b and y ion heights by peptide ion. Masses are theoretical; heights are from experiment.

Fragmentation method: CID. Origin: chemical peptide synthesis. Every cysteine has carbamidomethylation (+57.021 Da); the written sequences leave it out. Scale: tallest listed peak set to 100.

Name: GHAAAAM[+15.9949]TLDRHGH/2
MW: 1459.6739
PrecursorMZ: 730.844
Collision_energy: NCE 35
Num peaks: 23
266.125 18 b3+
337.162 12 b4+
350.157 12 y3+
408.199 18 b5+
479.236 18 b6+
506.258 100 y4+
562.767 12 y10++
598.285 12 y11++
621.285 41 y5+
624.799 18 b12++
626.271 12 b7+
633.804 53 y12++
653.309 100 b13++
835.417 24 y7+
840.403 18 b9+
955.430 82 b10+
982.452 18 y8+
1053.489 29 y9+
1111.531 18 b11+
1124.527 18 y10+
1195.564 18 y11+
1248.590 29 b12+
1305.612 12 b13+

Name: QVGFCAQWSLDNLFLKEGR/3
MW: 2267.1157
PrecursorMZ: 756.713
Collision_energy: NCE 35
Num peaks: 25
228.134 2 b2+
232.140 5 y2+
301.685 2 y5++
361.183 5 y3+
375.219 7 y6++
432.224 10 b4+
489.278 27 y4+
546.296 10 y9++
602.362 11 y5+
663.292 4 b6+
739.394 52 y12++
749.430 12 y6+
803.423 33 y13++
838.941 60 y14++
862.515 3 y7+
918.957 100 y15++
976.557 4 y8+
977.430 4 b8+
992.491 8 y16++
1018.999 2 b17++
1021.002 95 y17++
1047.509 3 b18++
1070.536 4 y18++
1091.584 3 y9+
1291.700 1 y11+

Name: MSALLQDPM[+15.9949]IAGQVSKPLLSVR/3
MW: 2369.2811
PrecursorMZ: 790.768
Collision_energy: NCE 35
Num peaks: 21
290.117 3 b3+
403.201 5 b4+
499.821 2 y9++
516.285 7 b5+
592.362 4 y11++
627.880 3 y12++
644.344 5 b6+
684.440 3 y6+
757.940 1 y14++
759.371 9 b7+
806.466 36 y15++
863.980 49 y16++
892.458 2 b17++
899.567 2 y8+
928.009 100 y17++
949.000 1 b18++
984.551 67 y18++
998.636 2 y9+
1041.093 14 y19++
1076.612 7 y20++
1120.128 4 y21++

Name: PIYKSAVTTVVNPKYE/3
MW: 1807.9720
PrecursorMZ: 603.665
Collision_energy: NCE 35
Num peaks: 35
211.144 2 b2+
311.124 17 y2+
325.661 3 y5++
374.207 2 b3+
375.195 9 y6++
380.224 2 b7++
424.729 3 y7++
430.747 4 b8++
439.219 7 y3+
475.253 6 y8++
481.271 24 b9++
502.302 3 b4+
525.777 4 y9++
530.805 82 b10++
536.271 59 y4+
575.311 1 y10++
580.340 41 b11++
589.334 5 b5+
637.361 39 b12++
650.314 57 y5+
660.372 3 b6+
685.888 3 b13++
718.393 4 y13++
749.383 100 y6+
759.440 11 b7+
799.925 15 y14++
831.467 43 b15++
848.451 8 y7+
856.467 2 y15++
860.488 6 b8+
949.499 4 y8+
961.535 11 b9+
1060.604 12 b10+
1159.672 2 b11+
1273.715 2 b12+

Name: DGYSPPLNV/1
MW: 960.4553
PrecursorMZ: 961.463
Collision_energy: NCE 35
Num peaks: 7
423.151 6 b4+
442.266 4 y4+
539.319 100 y5+
626.351 20 y6+
730.341 14 b7+
789.414 1 y7+
844.384 24 b8+

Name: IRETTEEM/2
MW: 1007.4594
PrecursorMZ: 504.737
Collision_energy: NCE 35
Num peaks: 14
150.058 12 y1+
270.192 9 b2+
279.101 14 y2+
365.690 5 b6++
399.235 5 b3+
408.144 9 y3+
430.211 42 b7++
448.195 3 y7++
601.330 19 b5+
610.239 2 y5+
730.373 63 b6+
739.281 11 y6+
859.416 100 b7+
895.383 1 y7+

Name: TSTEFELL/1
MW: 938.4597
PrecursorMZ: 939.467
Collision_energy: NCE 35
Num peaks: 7
419.177 2 b4+
521.297 5 y4+
566.246 8 b5+
650.340 4 y5+
695.288 35 b6+
751.387 8 y6+
808.372 100 b7+

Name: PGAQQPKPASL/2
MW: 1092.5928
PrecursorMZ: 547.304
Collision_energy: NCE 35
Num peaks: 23
219.134 9 y2+
226.119 14 b3+
290.171 1 y3+
354.177 28 b4+
370.719 8 y7++
387.224 52 y4+
402.722 3 b8++
434.748 2 y8++
438.240 12 b9++
470.267 1 y9++
482.236 76 b5+
498.777 2 y10++
515.319 14 y5+
579.289 4 b6+
612.372 100 y6+
707.383 46 b7+
740.430 7 y7+
804.436 1 b8+
868.489 6 y8+
875.473 9 b9+
939.526 7 y9+
962.505 3 b10+
996.547 9 y10+

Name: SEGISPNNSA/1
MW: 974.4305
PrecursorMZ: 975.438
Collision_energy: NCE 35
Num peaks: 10
387.187 2 b4+
474.219 2 b5+
502.226 100 y5+
571.272 8 b6+
589.258 73 y6+
685.315 6 b7+
702.342 4 y7+
759.363 28 y8+
799.358 15 b8+
886.390 27 b9+

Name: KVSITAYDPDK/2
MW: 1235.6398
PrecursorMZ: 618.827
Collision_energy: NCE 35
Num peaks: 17
228.171 3 b2+
262.140 5 y2+
315.203 2 b3+
359.193 78 y3+
428.287 4 b4+
474.219 5 y4+
529.334 3 b5+
600.372 5 b6+
637.283 6 y5+
708.320 10 y6+
763.435 5 b7+
809.368 24 y7+
878.462 100 b8+
922.452 7 y8+
1009.484 49 y9+
1090.542 9 b10+
1108.552 27 y10+

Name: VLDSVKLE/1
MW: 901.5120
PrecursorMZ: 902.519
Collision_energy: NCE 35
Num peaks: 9
328.187 4 b3+
389.239 15 y3+
415.219 3 b4+
488.308 2 y4+
514.287 15 b5+
575.340 6 y5+
642.382 7 b6+
690.367 6 y6+
755.466 100 b7+

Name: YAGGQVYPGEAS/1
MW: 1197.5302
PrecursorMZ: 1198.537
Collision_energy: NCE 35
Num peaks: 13
460.204 36 y5+
477.209 2 b5+
576.278 10 b6+
623.267 61 y6+
722.336 46 y7+
739.341 100 b7+
836.394 5 b8+
850.394 2 y8+
893.415 10 b9+
907.416 2 y9+
964.437 10 y10+
1022.458 66 b10+
1093.495 100 b11+

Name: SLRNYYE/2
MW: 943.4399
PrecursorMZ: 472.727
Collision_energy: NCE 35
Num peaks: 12
148.060 29 y1+
201.123 10 b2+
311.124 32 y2+
317.669 2 b5++
357.224 5 b3+
372.669 2 y5++
399.201 34 b6++
429.211 1 y6++
588.230 2 y4+
634.331 40 b5+
744.331 28 y5+
797.394 100 b6+